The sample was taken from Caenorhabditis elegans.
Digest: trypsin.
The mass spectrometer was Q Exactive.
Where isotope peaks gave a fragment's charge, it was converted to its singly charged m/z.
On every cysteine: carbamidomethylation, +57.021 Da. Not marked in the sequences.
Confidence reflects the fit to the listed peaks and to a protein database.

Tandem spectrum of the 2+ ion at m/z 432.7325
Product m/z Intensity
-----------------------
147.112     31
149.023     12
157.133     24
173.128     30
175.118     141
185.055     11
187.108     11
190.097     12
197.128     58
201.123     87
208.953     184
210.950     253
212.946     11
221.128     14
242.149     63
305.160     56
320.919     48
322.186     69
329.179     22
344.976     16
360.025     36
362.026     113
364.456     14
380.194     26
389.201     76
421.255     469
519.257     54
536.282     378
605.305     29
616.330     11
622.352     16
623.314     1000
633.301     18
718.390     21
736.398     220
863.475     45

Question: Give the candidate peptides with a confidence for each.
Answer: GALSN(deam)VFR, probability 0.99

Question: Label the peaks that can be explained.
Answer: {"y1": 175.12, "y2": 322.19, "y3": 421.26, "y4": 536.28, "y5": 623.31, "y6": 736.40, "b3": 242.15, "b4": 329.18, "y2-NH3": 305.16, "y4-NH3": 519.26, "y5-H2O": 605.31, "y6-H2O": 718.39, "LS-CO internal": 173.13, "LS internal": 201.12}

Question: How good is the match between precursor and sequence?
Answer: Theoretical m/z 432.7323; mass error +0.4 ppm.